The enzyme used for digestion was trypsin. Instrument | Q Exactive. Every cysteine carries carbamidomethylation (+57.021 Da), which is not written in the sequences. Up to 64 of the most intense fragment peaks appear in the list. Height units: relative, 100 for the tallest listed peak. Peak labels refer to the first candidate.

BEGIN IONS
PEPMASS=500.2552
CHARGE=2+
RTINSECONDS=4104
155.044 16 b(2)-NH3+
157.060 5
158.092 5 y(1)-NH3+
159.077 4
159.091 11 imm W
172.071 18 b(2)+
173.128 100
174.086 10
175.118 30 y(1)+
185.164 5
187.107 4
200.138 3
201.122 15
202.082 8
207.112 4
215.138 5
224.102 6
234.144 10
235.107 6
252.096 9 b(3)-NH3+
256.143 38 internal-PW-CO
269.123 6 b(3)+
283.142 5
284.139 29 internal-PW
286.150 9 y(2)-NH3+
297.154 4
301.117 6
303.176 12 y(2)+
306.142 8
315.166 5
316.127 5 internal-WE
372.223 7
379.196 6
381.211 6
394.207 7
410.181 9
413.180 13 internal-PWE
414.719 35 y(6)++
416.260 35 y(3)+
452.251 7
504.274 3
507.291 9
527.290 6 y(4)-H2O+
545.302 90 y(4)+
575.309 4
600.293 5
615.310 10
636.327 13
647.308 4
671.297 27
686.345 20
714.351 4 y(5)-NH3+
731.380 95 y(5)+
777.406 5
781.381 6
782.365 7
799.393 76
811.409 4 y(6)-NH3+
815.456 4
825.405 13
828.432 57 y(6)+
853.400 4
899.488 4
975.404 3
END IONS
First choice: GNPWEIQR
How sure: very strong
Chemical formula: C44H66N14O13
Precursor error: +2.5 ppm
Matched intensity: 53%
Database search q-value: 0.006
Precursor neutral mass: 998.496 Da